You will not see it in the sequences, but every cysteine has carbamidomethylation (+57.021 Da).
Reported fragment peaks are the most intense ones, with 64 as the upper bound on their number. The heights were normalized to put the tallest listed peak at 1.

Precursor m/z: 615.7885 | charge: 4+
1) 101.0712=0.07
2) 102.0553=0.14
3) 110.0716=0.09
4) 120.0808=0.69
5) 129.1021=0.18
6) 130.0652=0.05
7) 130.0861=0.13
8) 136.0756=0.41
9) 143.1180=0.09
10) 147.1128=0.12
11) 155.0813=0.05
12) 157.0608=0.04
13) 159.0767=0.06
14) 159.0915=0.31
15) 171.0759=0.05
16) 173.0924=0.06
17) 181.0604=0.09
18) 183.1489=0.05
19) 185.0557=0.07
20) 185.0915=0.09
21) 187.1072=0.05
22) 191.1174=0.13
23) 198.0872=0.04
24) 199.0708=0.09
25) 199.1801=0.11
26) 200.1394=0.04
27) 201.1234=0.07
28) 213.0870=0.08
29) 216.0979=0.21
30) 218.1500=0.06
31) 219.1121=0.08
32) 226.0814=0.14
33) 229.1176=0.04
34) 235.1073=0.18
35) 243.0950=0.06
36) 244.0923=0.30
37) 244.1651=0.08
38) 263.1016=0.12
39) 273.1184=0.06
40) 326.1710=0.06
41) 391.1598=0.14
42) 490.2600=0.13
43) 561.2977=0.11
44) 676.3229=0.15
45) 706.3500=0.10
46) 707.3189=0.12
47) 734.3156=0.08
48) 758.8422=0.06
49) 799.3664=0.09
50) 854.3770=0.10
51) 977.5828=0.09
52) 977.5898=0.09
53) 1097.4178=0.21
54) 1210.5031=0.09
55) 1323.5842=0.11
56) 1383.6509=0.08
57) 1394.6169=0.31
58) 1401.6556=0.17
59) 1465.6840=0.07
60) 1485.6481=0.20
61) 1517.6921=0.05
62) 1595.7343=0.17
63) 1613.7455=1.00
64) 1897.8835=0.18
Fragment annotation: 101.0712 imm Q; 102.0553 imm E; 120.0808 imm F; 129.1021 y1-H2O; 130.0861 y1-NH3; 136.0756 imm Y; 147.1128 y1; 155.0813 int. AT-H2O; 159.0767 int. TG; 173.0924 int. AT; 191.1174 int. FA-CO; 200.1394 y2-H2O; 201.1234 y2-NH3; 216.0979 a2; 218.1500 y2; 219.1121 int. FA; 226.0814 b2-H2O; 244.0923 b2; 273.1184 int. SGQ; 391.1598 b3; 490.2600 y5; 561.2977 y6; 676.3229 y7; 734.3156 b8; 758.8422 y14^2; 1097.4178 b11; 1210.5031 b12; 1323.5842 b13; 1394.6169 b14; 1595.7343 y15-H2O; 1613.7455 y15; 1897.8835 y19
First choice: NEFATGGGIPDLIAVYQDASGQAK plus a calcium ion in place of two protons (+37.947 Da), site not determined
Chance of being right: 0.90
Precursor neutral mass: 2459.125 Da

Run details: Proteins were subjected to digestion with trypsin. Instrument for these spectra: Q Exactive. Note that fragments of known charge are reported as if singly charged.